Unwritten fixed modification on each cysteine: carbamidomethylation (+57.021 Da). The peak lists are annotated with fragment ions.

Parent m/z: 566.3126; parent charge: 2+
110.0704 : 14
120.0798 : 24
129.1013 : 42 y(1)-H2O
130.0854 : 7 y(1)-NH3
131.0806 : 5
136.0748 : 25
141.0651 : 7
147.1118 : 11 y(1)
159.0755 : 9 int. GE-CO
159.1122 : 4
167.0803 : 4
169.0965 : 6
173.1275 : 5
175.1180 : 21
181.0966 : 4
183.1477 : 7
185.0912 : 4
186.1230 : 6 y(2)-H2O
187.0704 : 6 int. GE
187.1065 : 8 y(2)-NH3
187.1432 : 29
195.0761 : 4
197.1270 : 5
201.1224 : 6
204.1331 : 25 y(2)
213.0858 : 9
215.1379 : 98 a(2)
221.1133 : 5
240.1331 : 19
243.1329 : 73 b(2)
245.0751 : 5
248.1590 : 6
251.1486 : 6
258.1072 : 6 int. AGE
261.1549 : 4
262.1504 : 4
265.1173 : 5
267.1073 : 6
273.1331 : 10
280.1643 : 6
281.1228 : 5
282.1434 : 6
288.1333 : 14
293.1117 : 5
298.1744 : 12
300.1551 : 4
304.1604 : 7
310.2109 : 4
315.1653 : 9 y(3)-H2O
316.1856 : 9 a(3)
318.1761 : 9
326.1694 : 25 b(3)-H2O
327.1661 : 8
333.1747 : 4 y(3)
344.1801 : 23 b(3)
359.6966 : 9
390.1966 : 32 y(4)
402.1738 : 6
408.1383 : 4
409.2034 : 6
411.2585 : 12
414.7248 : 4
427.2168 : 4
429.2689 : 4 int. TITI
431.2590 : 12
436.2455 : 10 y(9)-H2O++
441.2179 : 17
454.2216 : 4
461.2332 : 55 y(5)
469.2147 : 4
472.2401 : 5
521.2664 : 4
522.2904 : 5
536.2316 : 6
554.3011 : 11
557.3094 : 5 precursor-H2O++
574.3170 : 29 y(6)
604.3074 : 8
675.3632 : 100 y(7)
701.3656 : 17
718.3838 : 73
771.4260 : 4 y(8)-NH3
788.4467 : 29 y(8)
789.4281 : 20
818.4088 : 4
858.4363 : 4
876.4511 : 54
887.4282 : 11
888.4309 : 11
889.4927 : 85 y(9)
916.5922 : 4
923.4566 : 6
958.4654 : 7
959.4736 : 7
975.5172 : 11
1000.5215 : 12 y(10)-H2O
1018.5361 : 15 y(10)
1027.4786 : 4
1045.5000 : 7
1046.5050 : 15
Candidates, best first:
  LETITIAGEGK - near certain
Modified residues: none; Elemental formula: C49H86N12O18; Calculated mass: 1130.6183 Da; Precursor error: -6.8 ppm; Bond coverage: 10 of 10; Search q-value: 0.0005; Source protein: Iron-sulfur cluster carrier protein (Fjoh_1327, A5FKB6); Location: 12-22; Specificity: one end was not made by the enzyme; Stretches of unproven order: none

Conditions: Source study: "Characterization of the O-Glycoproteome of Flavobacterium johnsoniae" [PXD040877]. Taxon: Flavobacterium johnsoniae UW101. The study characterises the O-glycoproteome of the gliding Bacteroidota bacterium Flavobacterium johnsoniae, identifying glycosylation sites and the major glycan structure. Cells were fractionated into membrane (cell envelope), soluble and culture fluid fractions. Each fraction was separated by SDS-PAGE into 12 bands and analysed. Recorded for this sample: strain: UW101; material: soluble fraction; extract: SDS-PAGE gel bands, trypsin digest. The proteins underwent trypsin digestion. The instrument used was Orbitrap Fusion Lumos.